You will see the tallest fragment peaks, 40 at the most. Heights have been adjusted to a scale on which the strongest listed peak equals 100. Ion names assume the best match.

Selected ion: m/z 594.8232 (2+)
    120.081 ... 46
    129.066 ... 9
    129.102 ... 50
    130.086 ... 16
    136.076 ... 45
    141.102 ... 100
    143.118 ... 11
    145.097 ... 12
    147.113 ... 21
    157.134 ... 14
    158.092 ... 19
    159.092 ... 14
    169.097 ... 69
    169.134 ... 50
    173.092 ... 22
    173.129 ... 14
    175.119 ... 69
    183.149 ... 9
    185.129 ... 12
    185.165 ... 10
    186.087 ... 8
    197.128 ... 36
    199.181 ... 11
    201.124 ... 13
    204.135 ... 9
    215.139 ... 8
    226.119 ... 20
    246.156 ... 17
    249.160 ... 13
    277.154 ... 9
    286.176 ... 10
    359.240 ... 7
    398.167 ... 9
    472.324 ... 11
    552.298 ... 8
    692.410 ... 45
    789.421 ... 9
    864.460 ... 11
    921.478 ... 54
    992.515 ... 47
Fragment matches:
  129.066 internal AG
  136.076 imm Y
  141.102 internal PA-CO
  157.134 internal IA-CO
  158.092 y(1)-NH3
  169.097 internal PA
  169.134 a(2)
  175.119 y(1)
  185.129 internal IA
  186.087 internal AGG
  197.128 b(2)
  226.119 internal PAG
  246.156 y(2)
  249.160 internal YL-CO
  277.154 internal YL
  359.240 y(3)
  398.167 internal PAGGD
  472.324 y(4)
  692.410 y(6)
  789.421 y(7)-H2O
  864.460 y(8)
  921.478 y(9)
  992.515 y(10)
Likeliest peptide: VPAGGDGYLIAR - high
Calculated mass: 1187.6299 Da
Precursor mass error: +1.7 ppm
Explained intensity: 71%
Precursor neutral mass: 1187.632 Da
Residues the ladder does not order: V1-P2, G5-D6, G7-Y8

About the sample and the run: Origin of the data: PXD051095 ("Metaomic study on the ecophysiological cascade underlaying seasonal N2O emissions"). Long-term metaproteomics, resolved with metagenomes, was combined with ex situ kinetic tests to study the ecophysiology of a nitrous oxide (N2O)-emitting wastewater treatment plant community across seasons. The aim was to find the environmental and operational triggers of nitrification imbalance that lead to N2O emissions. Runs are activated sludge biomass samples collected over time. The sample: organism: wastewater treatment plant microbial community; extract: total protein, tryptic peptides. The proteins had been digested by trypsin. Fragment spectra were generated by HCD and measured on Q Exactive Plus.